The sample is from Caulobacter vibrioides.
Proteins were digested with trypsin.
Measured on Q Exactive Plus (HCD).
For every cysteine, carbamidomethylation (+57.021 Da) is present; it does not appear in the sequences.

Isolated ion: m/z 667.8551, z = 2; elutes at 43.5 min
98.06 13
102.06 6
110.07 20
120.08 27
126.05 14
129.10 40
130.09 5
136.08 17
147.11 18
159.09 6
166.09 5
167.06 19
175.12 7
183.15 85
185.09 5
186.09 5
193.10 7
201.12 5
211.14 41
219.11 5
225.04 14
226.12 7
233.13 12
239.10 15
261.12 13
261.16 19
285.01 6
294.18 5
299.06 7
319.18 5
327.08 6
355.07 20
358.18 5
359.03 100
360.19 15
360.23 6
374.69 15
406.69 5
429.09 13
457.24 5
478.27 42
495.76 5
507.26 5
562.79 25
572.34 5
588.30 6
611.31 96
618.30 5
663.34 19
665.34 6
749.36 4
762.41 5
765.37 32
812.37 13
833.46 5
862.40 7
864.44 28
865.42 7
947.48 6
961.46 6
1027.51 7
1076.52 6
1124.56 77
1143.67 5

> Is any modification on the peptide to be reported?
None.

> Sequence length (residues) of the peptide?
Residues: 11.

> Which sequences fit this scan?
- LPPYVFEEVNK (0.99)

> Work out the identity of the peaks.
imm(E) 102.06, imm(F) 120.08, y1-H2O 129.10, y1-NH3 130.09, imm(Y) 136.08, y1 147.11, a2 183.15, b2 211.14, internal-PY-CO 233.13, internal-PY 261.12, y2 261.16, internal-PPY 358.18, internal-PYV 360.19, y3 360.23, internal-PPYV 457.24, internal-PYVF 507.26, y9 2+ 562.79, y10 2+ 611.31, y5 618.30, y7 864.44, y8 1027.51, y9 1124.56

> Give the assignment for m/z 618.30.
The m/z 618.30 peak is y5, meaning the last 5 residues (EEVNK), charge 1+.

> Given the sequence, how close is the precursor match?
theoretical_mz=667.8532; error=+2.9 ppm.

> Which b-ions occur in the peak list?
b2.

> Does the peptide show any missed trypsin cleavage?
There are none.